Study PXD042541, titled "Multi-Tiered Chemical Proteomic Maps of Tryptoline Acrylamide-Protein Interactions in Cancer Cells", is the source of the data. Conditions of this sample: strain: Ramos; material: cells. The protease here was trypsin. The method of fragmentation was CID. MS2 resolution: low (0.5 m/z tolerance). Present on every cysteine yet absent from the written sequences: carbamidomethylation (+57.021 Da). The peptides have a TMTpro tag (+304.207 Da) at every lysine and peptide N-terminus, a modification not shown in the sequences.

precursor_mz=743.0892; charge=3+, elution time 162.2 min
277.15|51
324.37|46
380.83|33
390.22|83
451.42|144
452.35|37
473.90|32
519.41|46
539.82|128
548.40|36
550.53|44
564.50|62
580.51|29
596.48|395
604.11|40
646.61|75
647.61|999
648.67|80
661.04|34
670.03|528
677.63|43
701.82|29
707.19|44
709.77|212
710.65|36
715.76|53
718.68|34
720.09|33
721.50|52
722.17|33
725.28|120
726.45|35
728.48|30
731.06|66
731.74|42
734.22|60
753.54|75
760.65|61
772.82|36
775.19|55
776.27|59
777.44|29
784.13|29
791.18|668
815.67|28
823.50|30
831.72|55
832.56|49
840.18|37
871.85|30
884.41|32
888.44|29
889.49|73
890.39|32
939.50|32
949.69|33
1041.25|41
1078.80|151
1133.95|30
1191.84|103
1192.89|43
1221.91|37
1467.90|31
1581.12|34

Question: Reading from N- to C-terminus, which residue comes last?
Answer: K (lysine).

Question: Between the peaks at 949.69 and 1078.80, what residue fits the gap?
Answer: Peak-to-peak difference 129.11; matches glutamate (E), residue mass 129.04.

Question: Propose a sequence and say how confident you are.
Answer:
* FDADPVELFEIPVK (confidence 99%)

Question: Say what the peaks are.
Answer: y1 451.42, y2 550.53, y3 647.61, y3 2+ 324.37, y4 760.65, b4 753.54, b6 949.69, b7 1078.80, b7 2+ 539.82, b8 1191.84, b8 2+ 596.48, b9 2+ 670.03, b10 1467.90, b11 2+ 791.18, b9-H2O 2+ 661.04, b10-H2O 2+ 725.28, y3 M+1 648.67, b8 M+1 1192.89